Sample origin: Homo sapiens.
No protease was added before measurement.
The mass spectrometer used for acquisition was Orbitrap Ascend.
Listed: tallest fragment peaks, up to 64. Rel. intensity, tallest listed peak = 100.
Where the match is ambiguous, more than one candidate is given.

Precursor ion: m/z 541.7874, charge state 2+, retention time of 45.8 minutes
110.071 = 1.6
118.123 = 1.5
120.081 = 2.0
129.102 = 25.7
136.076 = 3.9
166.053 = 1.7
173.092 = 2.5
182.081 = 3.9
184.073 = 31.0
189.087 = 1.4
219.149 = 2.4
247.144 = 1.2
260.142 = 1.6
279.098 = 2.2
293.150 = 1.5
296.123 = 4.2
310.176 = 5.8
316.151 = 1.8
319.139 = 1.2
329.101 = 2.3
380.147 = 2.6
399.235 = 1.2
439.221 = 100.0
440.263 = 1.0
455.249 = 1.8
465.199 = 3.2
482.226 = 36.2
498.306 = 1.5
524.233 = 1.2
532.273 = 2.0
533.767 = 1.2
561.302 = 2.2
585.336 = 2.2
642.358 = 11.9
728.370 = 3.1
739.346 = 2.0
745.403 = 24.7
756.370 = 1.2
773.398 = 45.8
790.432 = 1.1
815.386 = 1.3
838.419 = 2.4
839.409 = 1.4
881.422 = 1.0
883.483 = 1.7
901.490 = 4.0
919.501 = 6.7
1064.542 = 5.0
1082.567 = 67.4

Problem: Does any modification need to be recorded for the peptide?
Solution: No, none.

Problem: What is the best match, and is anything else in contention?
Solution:
#1 REIVSGMKY: almost certain

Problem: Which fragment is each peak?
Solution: 1082.567: precursor; 773.398: b7; 745.403: a7; 642.358: b6; 310.176: y2; 901.490: b8; 136.076: imm(Y); 182.081: y1; 585.336: b5; 883.483: b8-H2O; 293.150: y2-NH3; 498.306: b4; 399.235: b3; 756.370: b7-NH3

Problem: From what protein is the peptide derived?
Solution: Rho GDP-dissociation inhibitor 1 (ARHGDIA, P52565), residues 120 to 128.